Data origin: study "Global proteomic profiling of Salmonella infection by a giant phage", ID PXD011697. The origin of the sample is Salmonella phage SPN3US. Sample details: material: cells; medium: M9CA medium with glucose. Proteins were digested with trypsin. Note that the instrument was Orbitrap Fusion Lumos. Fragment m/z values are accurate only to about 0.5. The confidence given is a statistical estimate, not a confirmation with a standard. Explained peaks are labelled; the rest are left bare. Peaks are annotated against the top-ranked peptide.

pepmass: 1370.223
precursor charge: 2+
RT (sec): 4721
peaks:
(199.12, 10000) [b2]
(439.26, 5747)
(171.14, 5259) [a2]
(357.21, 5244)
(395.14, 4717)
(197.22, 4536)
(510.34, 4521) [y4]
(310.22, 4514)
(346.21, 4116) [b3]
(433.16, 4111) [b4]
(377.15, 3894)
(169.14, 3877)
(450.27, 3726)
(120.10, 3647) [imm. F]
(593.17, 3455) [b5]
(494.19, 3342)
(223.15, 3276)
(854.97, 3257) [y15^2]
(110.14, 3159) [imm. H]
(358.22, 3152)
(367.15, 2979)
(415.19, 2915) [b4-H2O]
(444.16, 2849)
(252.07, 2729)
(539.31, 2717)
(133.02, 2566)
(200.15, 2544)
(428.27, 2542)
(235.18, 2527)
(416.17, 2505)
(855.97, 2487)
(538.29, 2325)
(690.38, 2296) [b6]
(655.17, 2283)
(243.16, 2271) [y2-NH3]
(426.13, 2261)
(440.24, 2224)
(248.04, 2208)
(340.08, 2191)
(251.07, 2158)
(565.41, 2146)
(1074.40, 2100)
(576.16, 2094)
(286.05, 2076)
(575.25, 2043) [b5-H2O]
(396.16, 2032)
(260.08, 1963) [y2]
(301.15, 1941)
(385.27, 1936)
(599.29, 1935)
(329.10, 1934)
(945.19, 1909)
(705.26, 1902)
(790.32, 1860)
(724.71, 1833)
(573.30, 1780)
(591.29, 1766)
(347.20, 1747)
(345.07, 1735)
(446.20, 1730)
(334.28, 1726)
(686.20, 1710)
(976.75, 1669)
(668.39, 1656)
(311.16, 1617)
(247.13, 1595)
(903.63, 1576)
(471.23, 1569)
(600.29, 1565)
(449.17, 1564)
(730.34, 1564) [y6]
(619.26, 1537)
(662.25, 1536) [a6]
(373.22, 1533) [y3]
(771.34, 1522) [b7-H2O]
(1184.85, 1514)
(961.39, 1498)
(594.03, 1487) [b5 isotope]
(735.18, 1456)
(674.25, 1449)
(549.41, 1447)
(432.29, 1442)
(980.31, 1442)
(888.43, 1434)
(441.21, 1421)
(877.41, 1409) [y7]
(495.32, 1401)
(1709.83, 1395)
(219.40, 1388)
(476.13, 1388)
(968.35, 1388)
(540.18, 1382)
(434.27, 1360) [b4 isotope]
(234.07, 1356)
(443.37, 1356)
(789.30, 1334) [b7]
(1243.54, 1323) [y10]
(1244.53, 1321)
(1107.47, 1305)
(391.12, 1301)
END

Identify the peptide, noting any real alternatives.
VVFSC(+57.02)PVLEPTGPLHTQFGYHIIK
Confidence: high, 99%